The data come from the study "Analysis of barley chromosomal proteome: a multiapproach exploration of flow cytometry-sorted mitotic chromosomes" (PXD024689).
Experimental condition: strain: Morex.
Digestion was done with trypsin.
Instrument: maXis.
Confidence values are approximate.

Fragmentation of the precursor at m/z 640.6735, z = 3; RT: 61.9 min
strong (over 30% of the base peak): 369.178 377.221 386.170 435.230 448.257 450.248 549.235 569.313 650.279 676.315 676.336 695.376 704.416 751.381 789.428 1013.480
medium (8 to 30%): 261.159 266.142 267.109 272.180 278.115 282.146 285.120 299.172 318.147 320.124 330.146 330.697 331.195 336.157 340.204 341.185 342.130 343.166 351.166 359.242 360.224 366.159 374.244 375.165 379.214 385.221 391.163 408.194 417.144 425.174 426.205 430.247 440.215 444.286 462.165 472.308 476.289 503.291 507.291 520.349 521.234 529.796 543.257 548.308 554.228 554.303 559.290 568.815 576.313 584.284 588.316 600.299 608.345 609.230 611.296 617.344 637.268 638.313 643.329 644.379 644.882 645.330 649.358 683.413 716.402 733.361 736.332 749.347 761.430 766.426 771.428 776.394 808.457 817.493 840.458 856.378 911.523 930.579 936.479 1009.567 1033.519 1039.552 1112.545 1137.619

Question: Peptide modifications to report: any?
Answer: No, none.

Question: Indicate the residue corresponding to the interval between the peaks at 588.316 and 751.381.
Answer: The spacing comes out at 163.065. That corresponds to tyrosine (Y), residue mass 163.063.

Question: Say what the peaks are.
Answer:
261.159  y2
318.147  STF-H2O internal
336.157  STF internal
360.224  y3
377.221  b3
476.289  TFVK internal
507.291  y4
576.313  y10-H2O++
588.316  b5
608.345  y5
637.268  PNYFD internal
695.376  y6
733.361  b6-H2O
736.332  PNYFDV internal
751.381  b6
808.457  y7
1013.480  b8
1112.545  b9

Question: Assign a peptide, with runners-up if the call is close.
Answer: KTFPNYFDVLSTFVKN
Certainty: 99%

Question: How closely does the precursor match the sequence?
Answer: That is an error of +8.2 ppm, since the calculated m/z is 640.6682.